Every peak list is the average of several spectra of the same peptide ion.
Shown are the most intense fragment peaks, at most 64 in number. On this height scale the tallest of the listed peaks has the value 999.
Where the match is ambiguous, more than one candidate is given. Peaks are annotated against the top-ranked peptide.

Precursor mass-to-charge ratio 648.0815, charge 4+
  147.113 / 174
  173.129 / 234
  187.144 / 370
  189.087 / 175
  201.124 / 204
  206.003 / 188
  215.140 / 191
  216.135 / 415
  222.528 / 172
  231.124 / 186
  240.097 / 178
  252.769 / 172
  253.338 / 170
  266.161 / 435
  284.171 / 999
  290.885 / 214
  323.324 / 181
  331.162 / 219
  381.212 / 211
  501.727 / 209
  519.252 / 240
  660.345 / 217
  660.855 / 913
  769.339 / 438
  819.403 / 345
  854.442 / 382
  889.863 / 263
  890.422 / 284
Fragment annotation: 147.11: y1; 284.17: y2; 819.40: y6; 890.42: y7; 660.35: y11 2+; 854.44: y15 2+; 216.14: b2; 331.16: b3; 519.25: b5; 769.34: b7; 266.16: y2-H2O; 173.13: internal SL-CO; 187.14: internal TL-CO; 189.09: internal ST; 201.12: internal SL; 215.14: internal TL
Proposed sequence: SKDSTYSLSSTLTLSKADYEKHK (90%)
Molecular formula: C112H181N29O41; Monoisotopic mass: 2588.2970 Da; Bonds covered: 10 of 22; Residues whose order the peaks leave open: S1-K2, S4-T5, Y6-S7, S9-L12, T13-K16, D18-K21

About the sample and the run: Fragmentation mode: HCD.